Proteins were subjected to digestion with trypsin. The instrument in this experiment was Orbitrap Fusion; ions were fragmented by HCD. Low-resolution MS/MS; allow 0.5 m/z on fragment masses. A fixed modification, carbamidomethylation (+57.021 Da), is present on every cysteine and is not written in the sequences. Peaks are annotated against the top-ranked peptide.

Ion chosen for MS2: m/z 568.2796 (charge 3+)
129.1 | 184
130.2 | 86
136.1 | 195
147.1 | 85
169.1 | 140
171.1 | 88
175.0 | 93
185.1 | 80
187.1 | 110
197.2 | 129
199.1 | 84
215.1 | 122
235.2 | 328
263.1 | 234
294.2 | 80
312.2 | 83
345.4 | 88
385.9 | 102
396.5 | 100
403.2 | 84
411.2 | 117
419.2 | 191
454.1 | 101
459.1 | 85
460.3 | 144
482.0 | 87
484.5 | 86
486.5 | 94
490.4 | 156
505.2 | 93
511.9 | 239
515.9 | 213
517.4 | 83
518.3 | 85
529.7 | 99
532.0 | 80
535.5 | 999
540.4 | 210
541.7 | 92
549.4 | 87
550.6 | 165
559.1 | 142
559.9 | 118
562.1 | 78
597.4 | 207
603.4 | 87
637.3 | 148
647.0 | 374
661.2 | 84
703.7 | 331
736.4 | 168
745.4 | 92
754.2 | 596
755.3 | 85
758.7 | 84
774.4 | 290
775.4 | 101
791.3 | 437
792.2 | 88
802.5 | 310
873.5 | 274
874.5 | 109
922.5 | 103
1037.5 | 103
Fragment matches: y1 +K = 147.1, y5 = 419.2, y8 +PCD = 791.3, y8++ = 396.5, y9++ +K = 460.3, y10++ +C = 540.4, y11++ +N = 597.4, y12++ +V = 647.0, y13++ +L = 703.7, y14++ +T = 754.2, y15++ +P = 802.5, y15+++ = 535.5, b2 +VP = 197.2, b4 +TL = 411.2, b9++ = 505.2, y10-NH3++ = 532.0, a2 = 169.1, parent-H2O+++ = 562.1, y8 isotope = 792.2
First choice: VPTLVNCKPCDGSGAK 99%
Mods: only the fixed ones; Molecular formula: C70H119N21O24S2; Mass error: -0.5 ppm; Matched intensity: 45%; Bond coverage: 11 of 15; Measured neutral mass: 1701.817 Da; Residues whose order the peaks leave open: C10-D11, G12-A15